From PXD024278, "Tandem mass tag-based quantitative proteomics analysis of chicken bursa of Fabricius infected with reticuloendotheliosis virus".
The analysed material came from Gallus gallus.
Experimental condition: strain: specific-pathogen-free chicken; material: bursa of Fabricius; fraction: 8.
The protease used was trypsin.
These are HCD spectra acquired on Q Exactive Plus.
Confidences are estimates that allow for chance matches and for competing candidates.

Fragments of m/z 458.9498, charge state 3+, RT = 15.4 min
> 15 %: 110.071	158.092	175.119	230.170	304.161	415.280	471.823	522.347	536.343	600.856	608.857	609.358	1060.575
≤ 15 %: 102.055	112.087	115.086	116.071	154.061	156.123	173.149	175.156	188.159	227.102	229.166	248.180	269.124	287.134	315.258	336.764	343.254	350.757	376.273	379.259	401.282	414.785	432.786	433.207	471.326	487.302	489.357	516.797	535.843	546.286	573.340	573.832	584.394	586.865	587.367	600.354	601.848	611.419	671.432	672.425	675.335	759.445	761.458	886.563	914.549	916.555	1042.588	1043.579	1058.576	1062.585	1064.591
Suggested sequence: [TMT6plex]-LK[TMT6plex]ELEER
Probability correct: 55%
Alternatives: [TMT6plex]-LK[TMT6plex]EIEER - 35%; [TMT6plex]-IK[TMT6plex]ELEER - 5%
The sequence fits with Ile and with Leu.
Marked peaks for the leading candidate:
| m/z | ion |
|---|---|
| 175.119 | y(1) |
| 304.161 | y(2) |
| 433.207 | y(3) |
| 546.286 | y(4) |
| 675.335 | y(5) |
| 516.797 | y(6)²⁺ |
| 343.254 | b(1) |
| 350.757 | b(2)²⁺ |
| 415.280 | b(3)²⁺ |
| 471.823 | b(4)²⁺ |
| 536.343 | b(5)²⁺ |
| 158.092 | y(1)-NH3 |
| 287.134 | y(2)-NH3 |
| 315.258 | a(1) |
| 102.055 | E immonium |
| 112.087 | R-NH3 immonium |
| 230.170 | intact tag |